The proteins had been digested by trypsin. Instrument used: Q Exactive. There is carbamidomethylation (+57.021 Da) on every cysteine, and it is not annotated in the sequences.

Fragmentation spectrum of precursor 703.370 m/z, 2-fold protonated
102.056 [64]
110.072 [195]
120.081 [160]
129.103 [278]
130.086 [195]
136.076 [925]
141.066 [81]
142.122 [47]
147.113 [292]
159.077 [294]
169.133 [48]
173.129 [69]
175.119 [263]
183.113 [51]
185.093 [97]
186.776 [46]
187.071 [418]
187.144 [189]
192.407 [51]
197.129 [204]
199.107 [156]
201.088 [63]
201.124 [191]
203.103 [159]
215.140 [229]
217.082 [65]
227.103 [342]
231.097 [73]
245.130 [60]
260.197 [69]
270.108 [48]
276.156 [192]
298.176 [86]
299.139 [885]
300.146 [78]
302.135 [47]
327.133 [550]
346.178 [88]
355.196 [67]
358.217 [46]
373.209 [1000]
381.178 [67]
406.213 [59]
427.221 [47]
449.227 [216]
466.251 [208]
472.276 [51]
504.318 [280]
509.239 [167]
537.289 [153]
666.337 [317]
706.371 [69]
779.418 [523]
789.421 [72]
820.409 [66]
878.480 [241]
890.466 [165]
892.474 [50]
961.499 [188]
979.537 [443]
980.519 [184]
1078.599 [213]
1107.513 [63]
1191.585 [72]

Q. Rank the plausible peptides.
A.
- ITTEATGNNPFLK (99%)

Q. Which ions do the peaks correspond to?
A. imm(E) (102.056), imm(F) (120.081), y(1)-18 (129.103), y(1)-17 (130.086), y(1) (147.113), a(2) (187.144), b(2)-18 (197.129), b(2) (215.140), y(2) (260.197), b(3)-18 (298.176), b(4)-18 (427.221), y(4) (504.318), y(7) (789.421), y(8) (890.466), y(9) (961.499), y(11) (1191.585)

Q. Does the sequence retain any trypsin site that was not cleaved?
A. It has none.